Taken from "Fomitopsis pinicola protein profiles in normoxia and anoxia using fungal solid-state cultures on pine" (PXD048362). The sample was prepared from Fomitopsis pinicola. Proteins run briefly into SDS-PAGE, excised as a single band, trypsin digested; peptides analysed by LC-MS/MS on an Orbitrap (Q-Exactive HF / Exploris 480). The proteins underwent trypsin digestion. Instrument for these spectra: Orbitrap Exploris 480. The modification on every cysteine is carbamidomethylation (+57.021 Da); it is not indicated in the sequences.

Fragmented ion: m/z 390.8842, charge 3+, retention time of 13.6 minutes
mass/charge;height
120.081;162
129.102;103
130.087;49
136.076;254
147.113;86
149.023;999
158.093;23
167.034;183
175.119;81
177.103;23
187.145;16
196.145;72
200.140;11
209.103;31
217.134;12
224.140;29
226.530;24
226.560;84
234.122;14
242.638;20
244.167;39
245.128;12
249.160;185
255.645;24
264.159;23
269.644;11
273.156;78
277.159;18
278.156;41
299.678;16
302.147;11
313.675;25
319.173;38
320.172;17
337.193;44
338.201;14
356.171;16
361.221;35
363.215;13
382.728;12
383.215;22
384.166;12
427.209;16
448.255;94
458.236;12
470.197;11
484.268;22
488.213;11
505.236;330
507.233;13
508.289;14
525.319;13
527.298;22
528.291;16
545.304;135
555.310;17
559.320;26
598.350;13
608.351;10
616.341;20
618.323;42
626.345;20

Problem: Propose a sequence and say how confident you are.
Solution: KAHFAAPSSVR
Chance of being right: 99%
Alternatives: nothing close

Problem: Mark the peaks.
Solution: y1 +R = 175.12, y3 +SV = 361.22, y4 +S = 448.26, y5 +P = 545.30, y5^2 = 273.16, y6 +A = 616.34, b2 +KA = 200.14, b4 +HF = 484.27, b4^2 = 242.64, b5 +A = 555.31, b5^2 = 278.16, b6 +A = 626.35, b6^2 = 313.68, y1-17 = 158.09, y5-18 = 527.30, b3-17 = 320.17, b4-17^2 = 234.12, b5-17^2 = 269.64, a6 = 598.35, internal AHF = 356.17, internal AHFA = 427.21, immonium F = 120.08

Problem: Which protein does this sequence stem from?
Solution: Ribosomal protein L24 (DAEQUDRAFT_341162, A0A165PFC3, Daedalea quercina), residues 16 to 26; it is shared, with other genes numbering 1.